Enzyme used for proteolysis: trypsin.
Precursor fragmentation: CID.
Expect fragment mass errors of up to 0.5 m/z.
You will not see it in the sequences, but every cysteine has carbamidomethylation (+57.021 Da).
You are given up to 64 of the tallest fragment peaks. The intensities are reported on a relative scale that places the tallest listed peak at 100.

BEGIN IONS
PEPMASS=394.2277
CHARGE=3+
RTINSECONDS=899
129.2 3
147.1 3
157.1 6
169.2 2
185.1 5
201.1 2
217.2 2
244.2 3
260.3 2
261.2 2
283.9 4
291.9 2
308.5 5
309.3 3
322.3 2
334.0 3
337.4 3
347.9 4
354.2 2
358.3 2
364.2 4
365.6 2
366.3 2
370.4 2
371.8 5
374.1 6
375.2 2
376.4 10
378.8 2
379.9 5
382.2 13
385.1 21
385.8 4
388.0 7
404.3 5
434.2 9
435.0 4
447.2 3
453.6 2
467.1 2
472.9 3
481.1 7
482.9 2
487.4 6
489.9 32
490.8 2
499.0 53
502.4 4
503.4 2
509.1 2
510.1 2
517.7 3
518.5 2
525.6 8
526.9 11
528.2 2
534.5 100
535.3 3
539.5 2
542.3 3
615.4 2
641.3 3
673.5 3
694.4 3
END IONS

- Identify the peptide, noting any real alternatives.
  LAEHDKLINK
Probability correct: 0.99
Alternative assignments: none in contention

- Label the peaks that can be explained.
  534.5	y9++
499.0	y8++
489.9	y8-H2O++
434.2	y7++
525.6	y9-H2O++ or y9-NH3++
157.1	a2
487.4	y4
185.1	b2
147.1	y1
694.4	b6
615.4	y5

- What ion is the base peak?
  The peak at m/z 534.5 belongs to y9++, i.e. the last 9 residues (AEHDKLINK), charge 2+.